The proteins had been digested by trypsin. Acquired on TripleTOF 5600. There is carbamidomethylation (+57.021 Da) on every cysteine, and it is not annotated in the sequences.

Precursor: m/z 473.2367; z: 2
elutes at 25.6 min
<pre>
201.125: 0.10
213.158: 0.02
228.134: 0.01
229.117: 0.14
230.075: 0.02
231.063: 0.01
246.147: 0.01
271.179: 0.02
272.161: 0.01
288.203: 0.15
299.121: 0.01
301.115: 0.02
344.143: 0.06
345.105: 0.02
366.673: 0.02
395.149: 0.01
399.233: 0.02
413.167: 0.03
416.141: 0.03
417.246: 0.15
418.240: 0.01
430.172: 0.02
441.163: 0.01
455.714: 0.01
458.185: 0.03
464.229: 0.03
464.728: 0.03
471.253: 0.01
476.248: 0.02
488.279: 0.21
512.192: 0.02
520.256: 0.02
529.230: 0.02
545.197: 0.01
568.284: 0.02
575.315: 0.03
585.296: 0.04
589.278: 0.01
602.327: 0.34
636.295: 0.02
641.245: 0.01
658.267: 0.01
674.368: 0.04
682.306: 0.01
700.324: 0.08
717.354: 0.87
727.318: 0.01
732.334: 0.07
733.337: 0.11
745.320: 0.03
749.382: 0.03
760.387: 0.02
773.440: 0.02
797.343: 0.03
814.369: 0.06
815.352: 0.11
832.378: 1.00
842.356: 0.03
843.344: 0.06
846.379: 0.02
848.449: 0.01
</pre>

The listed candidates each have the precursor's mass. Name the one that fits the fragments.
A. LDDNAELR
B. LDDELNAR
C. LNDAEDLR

LDDNAELR, candidate A. Per candidate, the matched b and y ions number 11 for A, 6 for B and 4 for C.

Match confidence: 99%
What each peak is:
- y_2 +LR, 288.203
- y_3 +E, 417.246
- y_4 +A, 488.279
- y_5 +N, 602.327
- y_6 +D, 717.354
- y_7 +D, 832.378
- b_2 +LD, 229.117
- b_3 +D, 344.143
- b_4 +N, 458.185
- b_5 +A, 529.230
- b_6 +E, 658.267
- y_2-NH3, 271.179
- y_3-H2O, 399.233
- y_4-NH3, 471.253
- y_5-NH3, 585.296
- y_6-NH3, 700.324
- y_7-H2O, 814.369
- y_7-NH3, 815.352
- b_4-NH3, 441.163
- b_5-NH3, 512.192
- b_6-NH3, 641.245
- a_2, 201.125
- p-H2O++, 464.229
- p-NH3++, 464.728
- DN internal, 230.075
- DD internal, 231.063
- DNA internal, 301.115
- DDN internal, 345.105
- DDNA internal, 416.141